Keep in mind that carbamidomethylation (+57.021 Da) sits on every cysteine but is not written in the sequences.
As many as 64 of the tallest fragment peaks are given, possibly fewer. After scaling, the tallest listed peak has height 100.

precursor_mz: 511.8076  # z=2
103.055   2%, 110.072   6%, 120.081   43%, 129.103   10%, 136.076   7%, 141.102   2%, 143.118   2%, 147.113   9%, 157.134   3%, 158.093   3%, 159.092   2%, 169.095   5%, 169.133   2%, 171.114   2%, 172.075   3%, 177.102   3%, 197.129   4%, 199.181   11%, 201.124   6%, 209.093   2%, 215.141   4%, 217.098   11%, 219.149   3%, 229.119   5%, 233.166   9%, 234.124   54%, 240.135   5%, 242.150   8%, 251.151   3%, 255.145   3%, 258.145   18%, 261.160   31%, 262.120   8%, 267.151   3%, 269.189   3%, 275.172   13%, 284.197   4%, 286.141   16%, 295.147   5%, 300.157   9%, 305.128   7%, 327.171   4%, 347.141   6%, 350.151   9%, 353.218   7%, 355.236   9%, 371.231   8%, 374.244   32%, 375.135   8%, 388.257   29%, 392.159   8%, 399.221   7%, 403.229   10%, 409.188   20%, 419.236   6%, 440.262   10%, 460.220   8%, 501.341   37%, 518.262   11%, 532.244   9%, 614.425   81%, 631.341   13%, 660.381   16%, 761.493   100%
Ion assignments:
147.113: y1 +K
275.172: y2 +Q
388.257: y3 +L
501.341: y4 +L
614.425: y5 +L
761.493: y6 +F
262.120: b2 +NF
409.188: b3 +F
129.103: y1-H2O
258.145: y2-NH3
371.231: y3-NH3
392.159: b3-NH3
234.124: a2
233.166: int. FL-CO
242.150: int. LQ
261.160: int. FL
267.151: int. FF-CO
295.147: int. FF
355.236: int. LLQ
374.244: int. FLL
120.081: Imm-F
Candidates:
- NFFLLLQK, 99%
Chemical formula: C51H79N11O11
Monoisotopic mass: 1021.5961 Da
Explained intensity: 67%
Backbone bonds with an ion: 6 of 7
Measured neutral mass: 1021.601 Da
Order taken from the database: N1-F2

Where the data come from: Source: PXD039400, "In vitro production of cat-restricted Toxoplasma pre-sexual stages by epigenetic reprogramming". Organisms in this study: Homo sapiens and Toxoplasma gondii RH. Recorded for this sample: strain: RH AP2XII-1 mAID / AP2XI-2 mAID; material: infected human foreskin fibroblast cells; genotype: AP2XII-1 and AP2XI-2 conditional double knockdown (auxin-inducible degron); treatment: indole-3-acetic acid (AP2 depletion); time: 48 h; medium: DMEM with 10% fetal bovine serum. The enzyme used for digestion was trypsin. Recorded on Q Exactive HF.